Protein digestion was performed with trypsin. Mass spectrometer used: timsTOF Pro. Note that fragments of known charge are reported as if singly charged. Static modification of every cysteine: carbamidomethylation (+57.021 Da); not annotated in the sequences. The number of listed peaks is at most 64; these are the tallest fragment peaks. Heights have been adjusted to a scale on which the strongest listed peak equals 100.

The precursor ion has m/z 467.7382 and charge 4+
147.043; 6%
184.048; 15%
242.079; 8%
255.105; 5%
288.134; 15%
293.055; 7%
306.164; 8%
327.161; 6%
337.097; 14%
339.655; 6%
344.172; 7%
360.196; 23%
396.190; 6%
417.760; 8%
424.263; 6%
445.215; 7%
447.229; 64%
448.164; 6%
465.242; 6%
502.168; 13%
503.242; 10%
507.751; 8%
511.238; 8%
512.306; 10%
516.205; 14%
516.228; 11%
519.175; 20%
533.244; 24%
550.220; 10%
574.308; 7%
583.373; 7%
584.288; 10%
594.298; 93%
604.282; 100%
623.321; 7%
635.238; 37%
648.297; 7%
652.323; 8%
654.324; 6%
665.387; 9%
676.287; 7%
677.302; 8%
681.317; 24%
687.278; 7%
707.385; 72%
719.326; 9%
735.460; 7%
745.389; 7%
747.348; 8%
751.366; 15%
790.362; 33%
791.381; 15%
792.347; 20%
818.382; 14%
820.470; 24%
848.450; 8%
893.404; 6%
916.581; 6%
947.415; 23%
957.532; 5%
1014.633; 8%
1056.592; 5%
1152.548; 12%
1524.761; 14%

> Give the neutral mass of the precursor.
1866.924 Da, from (m/z − 1.00728) × 4.

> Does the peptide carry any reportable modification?
None to report.

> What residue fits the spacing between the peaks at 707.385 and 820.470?
Gap: 113.085 | Match: leucine or isoleucine (L/I) | Residue mass: 113.084

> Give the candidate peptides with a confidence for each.
1. TELEDHSVHLLFSANR, 99%

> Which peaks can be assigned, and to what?
360.20 = y3; 447.23 = y4; 594.30 = y5; 707.39 = y6; 820.47 = y7; 893.40 = b8-H2O; 957.53 = y8; 1056.59 = y9; 1524.76 = y13

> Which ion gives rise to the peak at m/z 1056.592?
Assignment for m/z 1056.592: y9, i.e. the last 9 residues (VHLLFSANR), charge 1+.

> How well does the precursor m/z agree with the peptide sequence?
Against the calculated m/z of 467.7379, the error is +0.7 ppm.